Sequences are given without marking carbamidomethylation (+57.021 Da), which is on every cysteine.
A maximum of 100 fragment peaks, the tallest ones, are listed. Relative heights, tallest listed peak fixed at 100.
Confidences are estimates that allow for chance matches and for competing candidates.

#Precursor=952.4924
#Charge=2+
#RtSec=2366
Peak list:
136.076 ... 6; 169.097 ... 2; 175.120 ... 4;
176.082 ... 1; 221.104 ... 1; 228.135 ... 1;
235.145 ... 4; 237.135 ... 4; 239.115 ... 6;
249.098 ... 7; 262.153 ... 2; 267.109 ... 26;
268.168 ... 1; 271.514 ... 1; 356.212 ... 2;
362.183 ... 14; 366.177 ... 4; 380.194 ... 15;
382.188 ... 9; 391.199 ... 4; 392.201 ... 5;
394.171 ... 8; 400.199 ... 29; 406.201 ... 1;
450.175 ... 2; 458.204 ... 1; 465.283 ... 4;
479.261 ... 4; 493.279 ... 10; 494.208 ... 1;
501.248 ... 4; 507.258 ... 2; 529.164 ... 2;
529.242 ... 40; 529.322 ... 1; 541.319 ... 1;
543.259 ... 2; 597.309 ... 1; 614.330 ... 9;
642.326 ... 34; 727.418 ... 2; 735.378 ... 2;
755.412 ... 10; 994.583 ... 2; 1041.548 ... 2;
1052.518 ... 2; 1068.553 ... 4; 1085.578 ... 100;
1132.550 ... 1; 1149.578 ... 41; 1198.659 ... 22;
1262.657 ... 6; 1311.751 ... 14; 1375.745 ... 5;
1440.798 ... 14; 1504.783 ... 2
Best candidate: YVHELIPAVM(+15.99)TCIVSR
Posterior probability: 99%
Formula: C84H138N22O24S2
Error: +0.4 ppm
Share of listed intensity explained: 81%
Backbone bonds with an ion: 8 of 15
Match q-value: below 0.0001
Neutral mass: 1902.970 Da
Residues whose order the peaks leave open: Y1-H3, A8-M10, T11-V14
Peak annotations:
ion	m/z
y1	175.120
y2	262.153
y6	735.378
y9	1052.518
y10	1149.578
y11	1262.657
y12	1375.745
y13	1504.783
b3	400.199
b4	529.242
b5	642.326
b6	755.412
y10-CH4SO	1085.578
y10-NH3	1132.550
y11-CH4SO	1198.659
y12-CH4SO	1311.751
y13-CH4SO	1440.798
b3-H2O	382.188
a2	235.145
a4	501.248
a5	614.330
a6	727.418
int. PAV	268.168
int. HEL-H2O	362.183
int. VHE	366.177
int. HEL	380.194
int. VHEL	479.261
int. HELI	493.279
immonium Y	136.076

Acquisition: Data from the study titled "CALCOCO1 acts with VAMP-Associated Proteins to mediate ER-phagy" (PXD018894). The analysed material came from Homo sapiens. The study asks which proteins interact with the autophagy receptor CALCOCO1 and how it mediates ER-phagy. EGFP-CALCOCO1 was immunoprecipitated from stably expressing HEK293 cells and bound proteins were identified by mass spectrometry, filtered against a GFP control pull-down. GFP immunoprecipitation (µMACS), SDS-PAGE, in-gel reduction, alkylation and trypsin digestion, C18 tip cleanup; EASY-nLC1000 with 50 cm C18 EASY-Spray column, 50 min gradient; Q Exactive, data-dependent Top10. Conditions of this sample: strain: Flp-In T-REx HEK293; material: cell lysate; genotype: stable expression of EGFP-CALCOCO1; treatment: bait: EGFP-CALCOCO1; extract: GFP immunoprecipitate. enzyme=trypsin. Which instrument and fragmentation? Q Exactive and HCD.